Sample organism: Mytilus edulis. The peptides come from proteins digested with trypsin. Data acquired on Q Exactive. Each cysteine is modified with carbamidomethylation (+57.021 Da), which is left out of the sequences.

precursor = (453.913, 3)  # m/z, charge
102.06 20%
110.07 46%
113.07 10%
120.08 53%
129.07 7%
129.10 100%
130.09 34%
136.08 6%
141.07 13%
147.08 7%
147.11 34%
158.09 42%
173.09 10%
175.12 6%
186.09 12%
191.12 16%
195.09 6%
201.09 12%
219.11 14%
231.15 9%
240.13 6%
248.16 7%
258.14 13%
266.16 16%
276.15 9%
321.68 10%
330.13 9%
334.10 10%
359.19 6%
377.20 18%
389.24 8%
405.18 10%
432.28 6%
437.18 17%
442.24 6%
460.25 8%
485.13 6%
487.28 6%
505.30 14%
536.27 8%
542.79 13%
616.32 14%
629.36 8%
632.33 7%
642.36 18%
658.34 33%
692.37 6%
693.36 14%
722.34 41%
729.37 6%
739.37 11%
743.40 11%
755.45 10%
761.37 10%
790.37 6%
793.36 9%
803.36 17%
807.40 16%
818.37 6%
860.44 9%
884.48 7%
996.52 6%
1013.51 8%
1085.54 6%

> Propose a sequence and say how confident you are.
KFAEEIHKTEK, secure, 99%

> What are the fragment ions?
147.11 is y1, 276.15 is y2, 377.20 is y3, 505.30 is y4, 642.36 is y5, 321.68 is y5^2, 755.45 is y6, 884.48 is y7, 1013.51 is y8, 616.32 is y10^2, 542.79 is b9^2, 129.10 is y1-18, 130.09 is y1-17, 258.14 is y2-18, 359.19 is y3-18, 487.28 is y4-18, 330.13 is internal-AEE, 102.06 is imm E, 110.07 is imm H, 120.08 is imm F